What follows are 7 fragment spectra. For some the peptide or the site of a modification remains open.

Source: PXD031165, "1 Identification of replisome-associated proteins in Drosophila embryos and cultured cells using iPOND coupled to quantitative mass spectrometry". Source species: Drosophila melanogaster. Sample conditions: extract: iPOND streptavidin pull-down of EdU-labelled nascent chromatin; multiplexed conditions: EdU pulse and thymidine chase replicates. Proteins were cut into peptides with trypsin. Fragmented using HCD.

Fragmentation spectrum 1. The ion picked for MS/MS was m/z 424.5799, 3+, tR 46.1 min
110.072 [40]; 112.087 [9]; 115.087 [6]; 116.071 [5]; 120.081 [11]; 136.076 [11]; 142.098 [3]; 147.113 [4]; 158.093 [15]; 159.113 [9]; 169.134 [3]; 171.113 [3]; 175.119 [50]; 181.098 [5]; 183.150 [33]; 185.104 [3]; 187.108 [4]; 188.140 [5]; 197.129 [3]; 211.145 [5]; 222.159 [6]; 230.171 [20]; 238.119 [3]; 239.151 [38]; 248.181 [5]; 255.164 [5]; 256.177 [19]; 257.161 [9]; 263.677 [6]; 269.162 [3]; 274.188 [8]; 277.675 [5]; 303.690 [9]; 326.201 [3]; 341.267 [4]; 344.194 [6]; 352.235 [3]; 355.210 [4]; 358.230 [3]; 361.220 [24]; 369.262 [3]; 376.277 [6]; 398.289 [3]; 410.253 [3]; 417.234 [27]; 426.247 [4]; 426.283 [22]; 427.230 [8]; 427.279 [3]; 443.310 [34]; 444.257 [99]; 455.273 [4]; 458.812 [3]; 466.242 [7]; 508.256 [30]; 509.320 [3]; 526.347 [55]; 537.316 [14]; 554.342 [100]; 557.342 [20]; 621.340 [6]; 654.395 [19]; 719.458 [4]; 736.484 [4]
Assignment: VRIGQPIM(+15.99)SVR (0.99)
Modified residues: oxidation on M8 | Source protein: Large ribosomal subunit protein uL16 (RpL10, O61231) | Species: Drosophila melanogaster | Stretches of unproven order: V1-R2
Assigned peaks:
| m/z | ion |
|---|---|
| 112.087 | imm. R-NH3 |
| 120.081 | b2-NH3 2+ |
| 158.093 | y1-NH3 |
| 159.113 | internal SV-CO |
| 171.113 | internal IG |
| 175.119 | y1 |
| 183.150 | internal PI-CO |
| 187.108 | internal SV |
| 211.145 | internal PI |
| 239.151 | b2-NH3 |
| 256.177 | b2 |
| 257.161 | y2-NH3 |
| 269.162 | b5-NH3 2+ |
| 274.188 | y2 |
| 277.675 | b5 2+ |
| 326.201 | b6 2+ |
| 341.267 | a3 |
| 344.194 | y3-NH3 |
| 352.235 | b3-NH3 |
| 361.220 | y3 |
| 369.262 | b3 |
| 398.289 | a4 |
| 426.283 | b4 |
| 444.257 | y4-CH4SO |
| 455.273 | internal RIGQ |
| 508.256 | y4 |
| 526.347 | a5 |
| 537.316 | b5-NH3 |
| 554.342 | b5 |
| 557.342 | y5-CH4SO |
| 621.340 | y5 |
| 654.395 | y6-CH4SO |

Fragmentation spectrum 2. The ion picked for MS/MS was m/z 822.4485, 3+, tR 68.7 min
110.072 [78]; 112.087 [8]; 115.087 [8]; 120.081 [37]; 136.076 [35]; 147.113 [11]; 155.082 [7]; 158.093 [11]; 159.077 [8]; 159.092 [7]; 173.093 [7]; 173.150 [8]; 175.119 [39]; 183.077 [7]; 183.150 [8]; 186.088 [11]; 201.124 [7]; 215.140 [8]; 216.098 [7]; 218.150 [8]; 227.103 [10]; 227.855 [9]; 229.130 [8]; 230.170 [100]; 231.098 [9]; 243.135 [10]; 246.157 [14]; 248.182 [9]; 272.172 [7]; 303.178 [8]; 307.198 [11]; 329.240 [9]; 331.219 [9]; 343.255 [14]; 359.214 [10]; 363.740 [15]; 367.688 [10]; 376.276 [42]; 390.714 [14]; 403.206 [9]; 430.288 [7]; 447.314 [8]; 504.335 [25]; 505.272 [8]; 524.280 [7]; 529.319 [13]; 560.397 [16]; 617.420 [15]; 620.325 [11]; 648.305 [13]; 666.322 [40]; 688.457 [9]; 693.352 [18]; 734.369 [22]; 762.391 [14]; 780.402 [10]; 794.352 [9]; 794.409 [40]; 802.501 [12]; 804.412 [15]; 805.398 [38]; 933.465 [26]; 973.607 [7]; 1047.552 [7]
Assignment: (+229.16)-EFNNAQLEATNSLNAIQK(+229.16) at M+2 (0.99)
Modified residues: a TMT 6/10/11-plex tag on the N-terminus and a TMT 6/10/11-plex tag on K18 | Source protein: Muscle-specific protein 300 kDa (Msp300, M9MRD1) | Species: Drosophila melanogaster | Stretches of unproven order: F2-N3, A5-Q6, L7-L13
Assigned peaks:
| m/z | ion |
|---|---|
| 120.081 | imm. F |
| 230.170 | cleaved tag |
| 331.219 | a1 |
| 359.214 | b1 |
| 376.276 | y1 |
| 504.335 | y2 |
| 617.420 | y3 |
| 620.325 | b3 |
| 688.457 | y4 |
| 734.369 | b4 |
| 802.501 | y5 |
| 933.465 | b6 |

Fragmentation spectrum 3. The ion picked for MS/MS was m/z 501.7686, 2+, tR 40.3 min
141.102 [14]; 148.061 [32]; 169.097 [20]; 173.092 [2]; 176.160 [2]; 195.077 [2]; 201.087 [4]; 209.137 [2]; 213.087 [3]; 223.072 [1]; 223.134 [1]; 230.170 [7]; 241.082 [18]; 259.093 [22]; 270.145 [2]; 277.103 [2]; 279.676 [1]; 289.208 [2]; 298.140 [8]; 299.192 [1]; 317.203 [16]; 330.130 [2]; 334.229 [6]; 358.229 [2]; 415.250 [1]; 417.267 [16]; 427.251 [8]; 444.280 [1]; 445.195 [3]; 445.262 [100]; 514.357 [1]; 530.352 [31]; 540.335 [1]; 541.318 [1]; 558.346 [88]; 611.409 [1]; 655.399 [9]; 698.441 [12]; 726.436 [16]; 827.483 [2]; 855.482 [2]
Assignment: (+229.16)-SQLPAEE (0.99)
Modified residues: a TMT 6/10/11-plex tag on the N-terminus | Cleavage: one end was not made by the enzyme | Stretches of unproven order: none
Assigned peaks:
| m/z | ion |
|---|---|
| 141.102 | internal PA-CO |
| 148.061 | y1 |
| 169.097 | internal PA |
| 173.092 | internal AE-CO |
| 201.087 | internal AE |
| 230.170 | cleaved tag |
| 259.093 | y2-H2O |
| 277.103 | y2 |
| 289.208 | a1 |
| 298.140 | internal PAE |
| 317.203 | b1 |
| 330.130 | y3-H2O |
| 417.267 | a2 |
| 427.251 | b2-H2O |
| 445.195 | y4 |
| 445.262 | b2 |
| 530.352 | a3 |
| 540.335 | b3-H2O |
| 541.318 | b3-NH3 |
| 558.346 | b3 |
| 655.399 | b4 |
| 698.441 | a5 |
| 726.436 | b5 |
| 827.483 | a6 |
| 855.482 | b6 |

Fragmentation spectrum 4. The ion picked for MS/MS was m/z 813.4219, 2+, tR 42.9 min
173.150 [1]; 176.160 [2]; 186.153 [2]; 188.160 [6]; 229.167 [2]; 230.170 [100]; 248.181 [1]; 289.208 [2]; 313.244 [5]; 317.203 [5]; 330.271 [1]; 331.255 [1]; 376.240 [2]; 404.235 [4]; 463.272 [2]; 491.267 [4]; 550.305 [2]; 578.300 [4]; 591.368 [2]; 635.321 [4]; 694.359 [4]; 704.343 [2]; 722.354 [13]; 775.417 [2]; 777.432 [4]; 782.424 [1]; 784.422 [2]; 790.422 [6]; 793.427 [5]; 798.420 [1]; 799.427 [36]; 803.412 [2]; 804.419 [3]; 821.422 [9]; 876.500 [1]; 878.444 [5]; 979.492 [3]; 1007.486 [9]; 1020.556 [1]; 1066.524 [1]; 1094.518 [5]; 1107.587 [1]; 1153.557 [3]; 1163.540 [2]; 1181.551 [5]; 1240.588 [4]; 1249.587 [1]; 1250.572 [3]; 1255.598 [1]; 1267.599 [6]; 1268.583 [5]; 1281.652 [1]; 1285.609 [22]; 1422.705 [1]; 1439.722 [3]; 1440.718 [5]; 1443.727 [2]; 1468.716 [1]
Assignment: (+229.16)-SSSSGSVGESSS(-18.01)K(+229.16) (0.75) or (+229.16)-SSSSGSVGESS(-18.01)SK(+229.16) (0.15)
The peaks do not settle the modification site.
Source protein: Keratin, type I cytoskeletal 10 (KRT10, P13645) | Species: Homo sapiens
Assigned peaks (top candidate):
| m/z | ion |
|---|---|
| 230.170 | cleaved tag |
| 289.208 | a1 |
| 317.203 | b1 |
| 376.240 | a2 |
| 404.235 | b2 |
| 463.272 | a3 |
| 491.267 | b3 |
| 550.305 | a4 |
| 578.300 | b4 |
| 635.321 | b5 |
| 694.359 | a6 |
| 704.343 | b6-H2O |
| 722.354 | b6 |
| 793.427 | a7 |
| 803.412 | b7-H2O |
| 804.419 | p-H2O 2+ |
| 821.422 | b7 |
| 878.444 | b8 |
| 979.492 | a9 |
| 1007.486 | b9 |
| 1066.524 | a10 |
| 1094.518 | b10 |
| 1153.557 | a11 |
| 1163.540 | b11-H2O |
| 1181.551 | b11 |
| 1250.572 | b12 |

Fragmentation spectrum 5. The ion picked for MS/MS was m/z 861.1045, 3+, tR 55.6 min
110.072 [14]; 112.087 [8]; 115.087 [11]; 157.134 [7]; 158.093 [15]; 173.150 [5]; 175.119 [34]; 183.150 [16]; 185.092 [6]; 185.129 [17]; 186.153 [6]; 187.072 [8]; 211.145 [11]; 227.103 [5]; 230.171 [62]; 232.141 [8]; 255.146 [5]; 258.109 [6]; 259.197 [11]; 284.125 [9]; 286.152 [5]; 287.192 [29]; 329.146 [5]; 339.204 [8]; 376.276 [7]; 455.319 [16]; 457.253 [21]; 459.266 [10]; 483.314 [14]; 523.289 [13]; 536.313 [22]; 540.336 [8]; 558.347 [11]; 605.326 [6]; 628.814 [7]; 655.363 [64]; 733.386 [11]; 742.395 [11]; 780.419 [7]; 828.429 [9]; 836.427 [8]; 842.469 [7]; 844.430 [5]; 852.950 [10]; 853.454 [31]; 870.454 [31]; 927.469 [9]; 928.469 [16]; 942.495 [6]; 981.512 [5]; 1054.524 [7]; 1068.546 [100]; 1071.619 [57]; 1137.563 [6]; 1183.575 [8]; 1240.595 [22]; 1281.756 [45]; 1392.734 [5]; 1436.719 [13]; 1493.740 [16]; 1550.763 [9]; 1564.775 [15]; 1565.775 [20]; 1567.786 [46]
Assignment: (+229.16)-GPQGESGVVGLDGRN(+0.98)GQIGDQGPR at M+1 (0.60)
Assigned peaks:
| m/z | ion |
|---|---|
| 112.087 | imm. R-NH3 |
| 158.093 | y1-NH3 |
| 175.119 | y1 |
| 230.171 | cleaved tag |
| 255.146 | y2-NH3 |
| 259.197 | a1 |
| 287.192 | b1 |
| 457.253 | y4 |
| 742.395 | y7 |
| 870.454 | y8 |
| 927.469 | y9 |
| 928.469 | y9 isotope |

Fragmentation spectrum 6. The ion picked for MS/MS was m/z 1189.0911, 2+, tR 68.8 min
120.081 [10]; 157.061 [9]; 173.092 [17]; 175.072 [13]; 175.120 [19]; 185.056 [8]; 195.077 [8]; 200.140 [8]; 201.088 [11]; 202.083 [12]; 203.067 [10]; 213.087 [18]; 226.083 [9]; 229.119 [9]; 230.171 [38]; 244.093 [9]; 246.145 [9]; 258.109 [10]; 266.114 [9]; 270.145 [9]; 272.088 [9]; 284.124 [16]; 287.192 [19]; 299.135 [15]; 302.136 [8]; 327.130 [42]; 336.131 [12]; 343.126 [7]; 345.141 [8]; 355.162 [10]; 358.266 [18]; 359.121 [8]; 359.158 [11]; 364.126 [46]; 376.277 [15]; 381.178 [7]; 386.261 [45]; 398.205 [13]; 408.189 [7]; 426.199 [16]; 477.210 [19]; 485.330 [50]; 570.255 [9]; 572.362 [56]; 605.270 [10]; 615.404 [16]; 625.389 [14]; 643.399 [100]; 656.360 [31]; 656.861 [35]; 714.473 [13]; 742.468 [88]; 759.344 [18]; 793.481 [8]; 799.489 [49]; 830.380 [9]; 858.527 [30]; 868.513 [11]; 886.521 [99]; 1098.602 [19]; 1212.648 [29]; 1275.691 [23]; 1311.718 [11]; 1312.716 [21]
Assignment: (+229.16)-GVVSAVGSPDNVAETAADSSSNL at M+1 (0.99)
Modified residues: a TMT 6/10/11-plex tag on the N-terminus | Source protein: Telomere-associated protein RIF1 (Rif1, Q9XZ34) | Species: Drosophila melanogaster | Stretches of unproven order: P9-D10, A13-S21, N22-L23
Assigned peaks:
| m/z | ion |
|---|---|
| 157.061 | internal SS-H2O |
| 173.092 | internal TA |
| 175.072 | internal SS |
| 185.056 | internal DS-H2O |
| 201.088 | internal AE |
| 202.083 | internal SN |
| 203.067 | internal DS |
| 213.087 | internal PD |
| 229.119 | y2-NH3 |
| 230.171 | cleaved tag |
| 246.145 | y2 |
| 258.109 | internal AAD |
| 284.124 | internal AET-H2O |
| 287.192 | b1 |
| 302.136 | internal AET |
| 327.130 | internal PDN |
| 345.141 | internal AADS |
| 358.266 | a2 |
| 359.158 | internal TAAD |
| 386.261 | b2 |
| 426.199 | internal PDNV |
| 485.330 | b3 |
| 572.362 | b4 |
| 615.404 | a5 |
| 625.389 | b5-H2O |
| 643.399 | b5 |
| 714.473 | a6 |
| 742.468 | b6 |
| 799.489 | b7 |
| 858.527 | a8 |
| 868.513 | b8-H2O |
| 886.521 | b8 |
| 1098.602 | b10 |
| 1212.648 | b11 |
| 1311.718 | b12 |
| 1312.716 | b12 isotope |

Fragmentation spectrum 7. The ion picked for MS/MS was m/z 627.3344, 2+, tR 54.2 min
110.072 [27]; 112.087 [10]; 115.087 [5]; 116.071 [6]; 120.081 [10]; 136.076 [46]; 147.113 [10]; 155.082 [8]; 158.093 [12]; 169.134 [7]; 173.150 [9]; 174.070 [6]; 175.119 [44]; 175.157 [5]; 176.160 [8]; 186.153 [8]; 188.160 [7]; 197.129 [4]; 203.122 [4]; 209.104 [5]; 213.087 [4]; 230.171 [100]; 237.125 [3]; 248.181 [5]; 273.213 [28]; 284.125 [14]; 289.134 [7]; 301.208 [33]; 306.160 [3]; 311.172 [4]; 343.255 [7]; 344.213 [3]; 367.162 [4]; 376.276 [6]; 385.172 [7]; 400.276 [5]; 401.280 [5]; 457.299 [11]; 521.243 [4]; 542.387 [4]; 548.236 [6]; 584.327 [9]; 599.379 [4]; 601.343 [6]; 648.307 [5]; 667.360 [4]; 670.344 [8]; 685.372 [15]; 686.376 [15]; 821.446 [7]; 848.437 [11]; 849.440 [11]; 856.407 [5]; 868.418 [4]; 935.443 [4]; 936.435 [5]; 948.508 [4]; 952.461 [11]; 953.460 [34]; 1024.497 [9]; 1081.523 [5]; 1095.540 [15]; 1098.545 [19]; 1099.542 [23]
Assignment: (+229.16)-APGETYVMR at M+1 (0.99)
Modified residues: a TMT 6/10/11-plex tag on the N-terminus | Source protein: LD06557p (mip40, Q7K159) | Species: Drosophila melanogaster | Stretches of unproven order: P2-E4
Assigned peaks:
| m/z | ion |
|---|---|
| 112.087 | imm. R-NH3 |
| 136.076 | imm. Y |
| 158.093 | y1-NH3 |
| 175.119 | y1 |
| 230.171 | cleaved tag |
| 273.213 | a1 |
| 284.125 | internal PGE |
| 289.134 | y2-NH3 |
| 301.208 | b1 |
| 306.160 | y2 |
| 385.172 | internal PGET |
| 548.236 | internal PGETY |
| 584.327 | b4 |
| 667.360 | b5-H2O |
| 685.372 | b5 |
| 686.376 | b5 isotope |
| 848.437 | b6 |
| 849.440 | b6 isotope |
| 952.461 | y8 |
| 953.460 | y8 isotope |